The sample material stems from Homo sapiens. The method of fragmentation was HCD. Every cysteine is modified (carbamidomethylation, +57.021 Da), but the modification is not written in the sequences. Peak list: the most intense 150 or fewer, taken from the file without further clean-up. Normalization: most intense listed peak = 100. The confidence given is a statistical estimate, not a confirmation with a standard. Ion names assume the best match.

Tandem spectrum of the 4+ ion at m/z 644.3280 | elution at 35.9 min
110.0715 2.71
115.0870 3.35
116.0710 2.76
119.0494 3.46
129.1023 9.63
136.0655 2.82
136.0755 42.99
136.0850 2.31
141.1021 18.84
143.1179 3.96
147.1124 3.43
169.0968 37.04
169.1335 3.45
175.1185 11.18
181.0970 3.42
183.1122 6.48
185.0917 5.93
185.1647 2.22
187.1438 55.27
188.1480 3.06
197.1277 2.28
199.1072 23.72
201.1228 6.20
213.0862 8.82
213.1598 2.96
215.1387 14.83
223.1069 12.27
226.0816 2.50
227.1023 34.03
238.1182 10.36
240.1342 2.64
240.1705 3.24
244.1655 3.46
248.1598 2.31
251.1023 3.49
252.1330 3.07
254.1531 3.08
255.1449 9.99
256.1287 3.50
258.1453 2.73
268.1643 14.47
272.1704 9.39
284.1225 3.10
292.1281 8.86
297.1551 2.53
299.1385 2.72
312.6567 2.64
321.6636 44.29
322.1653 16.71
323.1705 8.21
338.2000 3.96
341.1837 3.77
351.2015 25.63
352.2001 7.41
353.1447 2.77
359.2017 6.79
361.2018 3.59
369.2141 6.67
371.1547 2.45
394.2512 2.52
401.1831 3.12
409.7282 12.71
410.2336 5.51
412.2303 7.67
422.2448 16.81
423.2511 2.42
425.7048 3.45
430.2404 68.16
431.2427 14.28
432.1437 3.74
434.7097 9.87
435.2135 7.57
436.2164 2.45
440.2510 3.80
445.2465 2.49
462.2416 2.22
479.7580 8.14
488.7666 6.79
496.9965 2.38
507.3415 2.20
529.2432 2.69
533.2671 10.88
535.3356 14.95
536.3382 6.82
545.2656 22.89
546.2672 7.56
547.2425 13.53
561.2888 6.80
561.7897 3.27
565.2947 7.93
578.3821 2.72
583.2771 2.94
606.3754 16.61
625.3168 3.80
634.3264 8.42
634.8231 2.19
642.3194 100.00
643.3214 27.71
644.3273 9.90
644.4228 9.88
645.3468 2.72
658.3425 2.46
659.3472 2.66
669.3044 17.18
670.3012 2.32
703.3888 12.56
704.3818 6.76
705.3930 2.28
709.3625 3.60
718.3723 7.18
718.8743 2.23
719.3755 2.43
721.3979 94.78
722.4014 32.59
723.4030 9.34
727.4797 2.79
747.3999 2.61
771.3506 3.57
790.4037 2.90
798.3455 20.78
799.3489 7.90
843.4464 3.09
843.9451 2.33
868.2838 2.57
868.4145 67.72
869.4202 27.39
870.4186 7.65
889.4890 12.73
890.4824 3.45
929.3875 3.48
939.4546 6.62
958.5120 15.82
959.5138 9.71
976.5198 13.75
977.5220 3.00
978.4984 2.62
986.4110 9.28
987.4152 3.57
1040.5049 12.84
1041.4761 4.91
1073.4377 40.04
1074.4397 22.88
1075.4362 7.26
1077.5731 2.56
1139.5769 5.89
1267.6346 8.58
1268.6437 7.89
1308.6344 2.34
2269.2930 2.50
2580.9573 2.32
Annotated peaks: y1 (175.1185); y2 (272.1704); y3 (359.2017); y4 (430.2404); y5 (545.2656); y6 (642.3194); y6++ (321.6636); y7 (771.3506); y8 (868.4145); y8++ (434.7097); y9 (939.4546); y10 (1040.5049); b4 (422.2448); b5 (535.3356); b6 (606.3754); b7 (721.3979); b7++ (361.2018); b8++ (409.7282); b9 (889.4890); b9++ (445.2465); b10 (976.5198); b10++ (488.7666); b11 (1139.5769); b12 (1267.6346); b12++ (634.3264); b14++ (718.3723); y2-NH3 (255.1449); y4-H2O (412.2303); y6-H2O++ (312.6567); y8-H2O++ (425.7048); b7-H2O (703.3888); b7-NH3 (704.3818); b7-H2O++ (352.2001); b10-H2O (958.5120); b10-H2O++ (479.7580); b11-H2O++ (561.2888); b12-H2O++ (625.3168); b14-H2O++ (709.3625); a5 (507.3415); precursor++++ (644.3273); int. PA-CO (141.1021); int. PA (169.0968); int. VT-H2O (183.1122); int. SP (185.0917); int. PE-CO (199.1072); int. VT (201.1228); int. DP (213.0862); int. SY-CO (223.1069); int. PE (227.1023); int. PAS-H2O (238.1182); int. SY (251.1023); int. PAS (256.1287); int. PAV (268.1643); int. ADP (284.1225); int. YQ (292.1281); int. QPA (297.1551); int. PAVT (369.2141); int. DPAS (371.1547); int. PAVTA (440.2510); int. PPALAD (565.2947); Imm-Y (136.0755); y6++ isotope (322.1653); b8++ isotope (410.2336); b4 isotope (423.2511); y4 isotope (431.2427); y8++ isotope (435.2135); b5 isotope (536.3382); y5 isotope (546.2672); b11-H2O++ isotope (561.7897); b12++ isotope (634.8231); y6 isotope (643.3214); b14++ isotope (718.8743); b14++ 2nd isotope (719.3755); b7 isotope (722.4014); b7 2nd isotope (723.4030); y8 isotope (869.4202); y8 2nd isotope (870.4186); b10-H2O isotope (959.5138); b10 isotope (977.5220); b12 isotope (1268.6437)
Peptide matches:
1. RPPALADPASYQPAVTAPEPDASPR: very strong
Elemental formula: C113H176N32O37
Calculated monoisotopic mass: 2573.2874 Da
Matched intensity: 73%
Neutral mass: 2573.283 Da